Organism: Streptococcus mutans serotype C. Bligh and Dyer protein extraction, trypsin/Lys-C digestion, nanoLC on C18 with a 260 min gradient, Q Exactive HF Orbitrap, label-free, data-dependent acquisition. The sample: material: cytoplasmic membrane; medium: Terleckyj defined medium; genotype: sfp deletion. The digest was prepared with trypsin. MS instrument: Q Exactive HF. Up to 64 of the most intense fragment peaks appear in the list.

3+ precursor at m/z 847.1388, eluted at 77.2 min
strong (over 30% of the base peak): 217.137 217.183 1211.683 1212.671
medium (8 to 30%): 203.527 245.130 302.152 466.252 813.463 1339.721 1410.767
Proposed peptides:
  MIGLNATTLTIAQPQVQTNIQRK 60%
Peak identities: y10 at 1211.68, a2 at 217.14, y12 at 1410.77, b3 at 302.15, y11 at 1339.72, b2 at 245.13